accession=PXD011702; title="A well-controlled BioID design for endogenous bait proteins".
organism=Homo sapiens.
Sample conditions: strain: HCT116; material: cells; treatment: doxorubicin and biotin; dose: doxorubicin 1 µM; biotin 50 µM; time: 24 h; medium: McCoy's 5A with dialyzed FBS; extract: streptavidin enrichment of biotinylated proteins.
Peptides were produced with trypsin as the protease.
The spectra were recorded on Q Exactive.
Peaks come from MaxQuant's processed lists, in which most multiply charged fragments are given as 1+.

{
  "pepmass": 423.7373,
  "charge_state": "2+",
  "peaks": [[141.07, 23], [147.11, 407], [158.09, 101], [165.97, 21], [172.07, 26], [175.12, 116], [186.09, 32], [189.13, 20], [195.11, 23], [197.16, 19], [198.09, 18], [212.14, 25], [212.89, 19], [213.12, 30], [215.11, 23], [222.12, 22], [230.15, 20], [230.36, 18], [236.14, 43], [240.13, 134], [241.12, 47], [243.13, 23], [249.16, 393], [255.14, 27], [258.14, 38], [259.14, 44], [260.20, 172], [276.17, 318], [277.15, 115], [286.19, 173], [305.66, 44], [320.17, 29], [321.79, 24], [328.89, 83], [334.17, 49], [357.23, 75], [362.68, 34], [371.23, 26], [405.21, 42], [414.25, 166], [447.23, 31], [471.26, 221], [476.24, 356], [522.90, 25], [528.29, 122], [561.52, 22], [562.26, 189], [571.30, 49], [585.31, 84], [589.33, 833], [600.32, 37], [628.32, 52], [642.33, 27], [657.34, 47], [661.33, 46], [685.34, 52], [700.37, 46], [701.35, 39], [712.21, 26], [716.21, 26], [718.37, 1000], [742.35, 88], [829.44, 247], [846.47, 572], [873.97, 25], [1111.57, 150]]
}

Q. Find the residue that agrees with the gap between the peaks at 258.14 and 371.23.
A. Difference 113.09, in line with leucine or isoleucine (L/I) (residue mass 113.08).

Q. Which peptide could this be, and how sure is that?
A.
#1 KEIAETR | 99%

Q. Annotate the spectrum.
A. y1-NH3+ 158.09 | y1+ 175.12 | b4-NH3++ 213.12 | a2+ 230.15 | b2-H2O+ 240.13 | b2-NH3+ 241.12 | int. EI 243.13 | b2+ 258.14 | y2-NH3+ 259.14 | y2+ 276.17 | b5-H2O++ 277.15 | b3+ 371.23 | y3+ 405.21 | y4+ 476.24 | y5+ 589.33 | y6-H2O+ 700.37 | y6-NH3+ 701.35 | y6+ 718.37 | precursor+ 846.47

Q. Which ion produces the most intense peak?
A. What appears at m/z 718.37 is y6+, namely the last 6 residues (EIAETR), charge 1+.

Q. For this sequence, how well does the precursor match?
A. The calculated m/z is 423.7376, so the error is -0.7 ppm.

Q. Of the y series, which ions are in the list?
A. y1, y2, y3, y4, y5 and y6.

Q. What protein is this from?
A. Nucleoprotein TPR (TPR, P12270), residues 1207 to 1213.